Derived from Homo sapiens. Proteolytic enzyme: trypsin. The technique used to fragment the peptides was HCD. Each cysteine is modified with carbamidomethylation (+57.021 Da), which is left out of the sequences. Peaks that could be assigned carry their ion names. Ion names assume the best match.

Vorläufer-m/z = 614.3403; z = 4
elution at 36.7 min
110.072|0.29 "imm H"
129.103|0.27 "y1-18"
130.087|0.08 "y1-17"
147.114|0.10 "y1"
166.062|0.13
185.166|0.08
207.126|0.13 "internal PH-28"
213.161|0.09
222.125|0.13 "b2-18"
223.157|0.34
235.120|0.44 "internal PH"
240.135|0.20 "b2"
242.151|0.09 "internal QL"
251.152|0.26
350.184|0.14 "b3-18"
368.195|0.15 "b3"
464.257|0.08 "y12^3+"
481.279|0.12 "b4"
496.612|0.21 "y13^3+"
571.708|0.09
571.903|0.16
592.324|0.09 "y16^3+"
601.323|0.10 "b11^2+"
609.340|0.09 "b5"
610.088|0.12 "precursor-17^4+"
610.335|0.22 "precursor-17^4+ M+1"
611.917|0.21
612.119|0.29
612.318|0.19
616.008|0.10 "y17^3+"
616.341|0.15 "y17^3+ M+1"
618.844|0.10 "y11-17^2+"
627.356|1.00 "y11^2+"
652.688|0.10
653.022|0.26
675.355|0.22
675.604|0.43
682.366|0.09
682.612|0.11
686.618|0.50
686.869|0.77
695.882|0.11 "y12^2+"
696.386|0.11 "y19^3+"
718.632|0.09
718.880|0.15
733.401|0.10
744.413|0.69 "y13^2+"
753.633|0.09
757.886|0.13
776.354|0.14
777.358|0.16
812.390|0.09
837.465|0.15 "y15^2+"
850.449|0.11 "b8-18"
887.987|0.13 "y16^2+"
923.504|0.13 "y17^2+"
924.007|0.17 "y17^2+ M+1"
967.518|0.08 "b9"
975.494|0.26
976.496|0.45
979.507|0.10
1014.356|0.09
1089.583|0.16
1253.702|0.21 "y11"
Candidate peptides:
1) [-17.0265]-QKQLQATSVPHPVSRPLNNTQK (prob. 90%)
Modified residues: cyclisation to pyroglutamate on the N-terminus; Molecular formula: C106H176N34O33; Calculated monoisotopic mass: 2453.3139 Da; Precursor mass error: +7.4 ppm; Matched intensity: 50%; Bond coverage: 10 of 21; Organism: Homo sapiens